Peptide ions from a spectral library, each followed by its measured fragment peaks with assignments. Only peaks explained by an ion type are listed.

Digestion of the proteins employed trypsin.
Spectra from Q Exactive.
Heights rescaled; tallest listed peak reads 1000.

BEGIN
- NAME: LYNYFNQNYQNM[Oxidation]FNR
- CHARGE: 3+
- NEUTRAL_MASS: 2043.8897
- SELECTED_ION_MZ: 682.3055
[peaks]
175.119,"269"(y1) 249.160,"870"(a2)
272.135,"109"(y2-17) 277.155,"312"(b2)
289.162,"217"(y2) 357.151,"65"(NQN internal)
391.198,"420"(b3) 425.183,"249"(NYF internal)
436.231,"352"(y3) 441.178,"76"(YNY internal)
519.266,"208"(y4-64) 520.215,"74"(NQNY internal)
526.266,"168"(a4) 543.225,"102"(y8-17^2)
554.260,"146"(b4) 583.267,"163"(y4)
633.311,"1000"(y5-64) 680.285,"67"(y5-17)
697.309,"788"(y5) 761.368,"954"(y6-64)
808.341,"162"(y6-17) 825.368,"599"(y6)
924.433,"632"(y7-64) 988.433,"301"(y7)
1038.479,"407"(y8-64) 1102.474,"197"(y8)
1166.533,"83"(y9-64)
END
Estimated confidence: 0.99

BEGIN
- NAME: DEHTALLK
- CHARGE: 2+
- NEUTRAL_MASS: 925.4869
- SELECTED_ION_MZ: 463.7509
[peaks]
84.081,"621"(imm. K-17) 86.097,"1000"(imm. L/I)
88.040,"72"(a1) 101.108,"41"(imm. K)
110.072,"717"(imm. H) 129.102,"708"(y1-18)
130.087,"809"(y1-17) 147.113,"834"(y1)
173.092,"56"(TA internal) 217.082,"240"(a2)
221.104,"65"(HT-18 internal) 239.114,"95"(HT internal)
249.099,"83"(EH-18 internal) 260.197,"329"(y2)
267.109,"86"(EH internal) 286.176,"232"(TAL internal)
310.151,"88"(HTA internal) 364.124,"151"(b3-18)
373.282,"61"(y3) 382.136,"251"(b3)
423.235,"232"(HTAL internal) 439.193,"67"(EHTA internal)
444.318,"138"(y4) 483.183,"289"(b4)
536.210,"715"(b5-18) 545.366,"409"(y5)
554.221,"786"(b5) 639.308,"119"(a6)
649.295,"257"(b6-18) 664.416,"283"(y6-18)
667.305,"554"(b6) 682.424,"751"(y6)
793.457,"173"(y7-18) 926.496,"273"(p)
END
Estimated confidence: 0.99

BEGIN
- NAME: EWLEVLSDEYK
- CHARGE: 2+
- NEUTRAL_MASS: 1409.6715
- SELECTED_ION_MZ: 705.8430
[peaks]
129.103,"1000"(y1-18) 130.087,"308"(y1-17)
136.076,"826"(imm. Y) 147.113,"437"(y1)
288.134,"386"(a2) 298.119,"341"(b2-18)
310.176,"311"(y2) 316.130,"209"(b2)
411.203,"257"(b3-18) 641.278,"491"(y5)
754.362,"649"(y6) 853.434,"663"(y7)
964.461,"181"(y8-18) 982.470,"685"(y8)
1095.555,"546"(y9)
END
Estimated confidence: 0.99